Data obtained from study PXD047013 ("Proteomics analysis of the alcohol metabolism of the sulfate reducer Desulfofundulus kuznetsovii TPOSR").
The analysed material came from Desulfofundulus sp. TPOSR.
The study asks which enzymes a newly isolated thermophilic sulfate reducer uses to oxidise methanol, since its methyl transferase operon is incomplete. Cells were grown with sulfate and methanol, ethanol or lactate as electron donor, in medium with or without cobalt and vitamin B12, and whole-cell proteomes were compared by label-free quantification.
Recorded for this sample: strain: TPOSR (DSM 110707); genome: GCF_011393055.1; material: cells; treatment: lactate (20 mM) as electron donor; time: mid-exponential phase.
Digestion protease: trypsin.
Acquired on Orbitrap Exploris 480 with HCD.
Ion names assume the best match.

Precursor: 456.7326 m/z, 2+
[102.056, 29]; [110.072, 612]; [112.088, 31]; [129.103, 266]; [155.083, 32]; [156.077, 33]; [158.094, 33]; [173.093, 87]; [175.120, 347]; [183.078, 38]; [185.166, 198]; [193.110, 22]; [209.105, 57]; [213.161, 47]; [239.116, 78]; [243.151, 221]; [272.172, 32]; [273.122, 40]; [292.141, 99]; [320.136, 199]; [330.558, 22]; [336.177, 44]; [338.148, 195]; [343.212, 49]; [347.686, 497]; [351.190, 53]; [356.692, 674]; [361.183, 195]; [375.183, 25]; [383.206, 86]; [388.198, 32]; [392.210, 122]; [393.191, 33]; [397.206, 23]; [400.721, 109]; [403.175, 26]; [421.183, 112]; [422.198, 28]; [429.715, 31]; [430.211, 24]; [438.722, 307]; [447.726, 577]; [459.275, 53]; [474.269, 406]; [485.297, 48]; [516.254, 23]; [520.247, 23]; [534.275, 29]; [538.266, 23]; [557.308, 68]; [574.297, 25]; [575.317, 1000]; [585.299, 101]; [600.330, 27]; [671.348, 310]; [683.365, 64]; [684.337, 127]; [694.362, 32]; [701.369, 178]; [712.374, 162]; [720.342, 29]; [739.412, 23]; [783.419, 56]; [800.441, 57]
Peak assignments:
mz,ion
575.317,y5
356.692,y6^2+
110.072,imm. H
447.726,precursor-18^2+
347.686,y6-18^2+
474.269,y4
175.120,y1
320.136,b3-18
338.148,b3
361.183,y3
712.374,y6
392.210,y7^2+
421.183,b4-18
173.093,a2
383.206,y7-18^2+
239.116,int(HT)
557.308,y5-18
209.105,int(AH)
783.419,y7
273.122,y2-17
183.078,b2-18
158.094,y1-17
694.362,y6-18
112.088,imm. R-17
102.056,a1
Putative peptide: EAHTLADR [very strong, 99%]
Modifications: none | Formula: C37H61N13O14 | Monoisotopic mass: 911.4461 Da | Bond coverage: 6 of 7 | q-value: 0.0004 | Source protein: Valine--tRNA ligase (valS, A0A1M6FKP0) | Location: 602-609 | Measured neutral mass: 911.451 Da | Residues whose order the peaks leave open: A6-D7